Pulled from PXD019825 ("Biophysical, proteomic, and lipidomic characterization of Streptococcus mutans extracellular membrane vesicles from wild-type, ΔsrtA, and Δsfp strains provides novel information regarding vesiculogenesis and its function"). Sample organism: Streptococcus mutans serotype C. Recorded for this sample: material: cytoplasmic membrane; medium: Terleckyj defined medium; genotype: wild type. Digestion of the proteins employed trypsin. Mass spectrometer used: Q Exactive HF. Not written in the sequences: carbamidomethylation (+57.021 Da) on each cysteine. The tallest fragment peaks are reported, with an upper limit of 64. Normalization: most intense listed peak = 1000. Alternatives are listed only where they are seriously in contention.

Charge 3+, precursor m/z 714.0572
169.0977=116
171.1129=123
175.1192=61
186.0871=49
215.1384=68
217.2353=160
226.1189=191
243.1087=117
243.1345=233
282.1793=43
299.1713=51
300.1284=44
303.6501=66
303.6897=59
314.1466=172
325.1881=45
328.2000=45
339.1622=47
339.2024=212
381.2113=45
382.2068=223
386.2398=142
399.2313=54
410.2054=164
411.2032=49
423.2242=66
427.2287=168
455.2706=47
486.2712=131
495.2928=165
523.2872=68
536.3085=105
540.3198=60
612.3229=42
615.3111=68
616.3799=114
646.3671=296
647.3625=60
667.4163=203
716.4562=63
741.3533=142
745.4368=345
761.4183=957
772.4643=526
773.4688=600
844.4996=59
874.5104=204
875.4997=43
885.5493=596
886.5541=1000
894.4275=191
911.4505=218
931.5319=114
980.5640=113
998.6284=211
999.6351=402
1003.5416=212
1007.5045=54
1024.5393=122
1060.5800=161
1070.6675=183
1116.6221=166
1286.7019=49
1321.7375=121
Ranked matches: {"NQGIAQELGIIEIPQLFEK": 0.99}
PTMs: none; Error: -3.6 ppm; Explained intensity: 31%; Bond coverage: 10 of 18; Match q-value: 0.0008; Protein match: L-lactate dehydrogenase (ldh, P26283); Protein's organism: Streptococcus mutans; Neutral mass: 2139.150 Da; Order not shown by the fragments: N1-Q2, I4-E7, L8-G9, P14-Q15, F17-K19
Marked peaks: 423.2242 -> y3+ | 536.3085 -> y4+ | 761.4183 -> y6+ | 381.2113 -> y6++ | 874.5104 -> y7+ | 1003.5416 -> y8+ | 1116.6221 -> y9+ | 243.1087 -> b2+ | 300.1284 -> b3+ | 741.3533 -> b7+ | 911.4505 -> b9+ | 1024.5393 -> b10+ | 646.3671 -> y5-H2O+ | 894.4275 -> b9-NH3+ | 1007.5045 -> b10-NH3+ | 299.1713 -> int. QGI | 339.2024 -> int. IPQ | 486.2712 -> int. PQLF | 615.3111 -> int. PQLFE